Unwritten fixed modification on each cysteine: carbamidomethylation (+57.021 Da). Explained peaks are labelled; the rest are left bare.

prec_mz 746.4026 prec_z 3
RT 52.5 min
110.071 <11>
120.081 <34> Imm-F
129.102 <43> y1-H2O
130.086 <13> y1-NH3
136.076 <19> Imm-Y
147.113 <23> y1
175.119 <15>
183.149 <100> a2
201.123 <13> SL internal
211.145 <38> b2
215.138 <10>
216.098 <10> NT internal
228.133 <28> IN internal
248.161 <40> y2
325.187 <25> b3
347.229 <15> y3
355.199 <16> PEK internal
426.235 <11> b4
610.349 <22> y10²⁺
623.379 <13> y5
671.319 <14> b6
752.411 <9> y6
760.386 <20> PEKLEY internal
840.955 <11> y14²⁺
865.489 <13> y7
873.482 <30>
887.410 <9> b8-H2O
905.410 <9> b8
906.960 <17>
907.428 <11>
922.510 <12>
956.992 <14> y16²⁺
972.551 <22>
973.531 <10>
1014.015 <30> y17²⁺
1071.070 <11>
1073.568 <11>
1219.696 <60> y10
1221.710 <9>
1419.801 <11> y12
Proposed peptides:
  PINTMNFSLPEKLEYIVTK - 0.99
PTMs: none
Theoretical neutral mass: 2236.1813 Da
Backbone bonds with an ion: 14 of 18

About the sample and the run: The technique used to fragment the peptides was HCD. Material: synthetic peptides.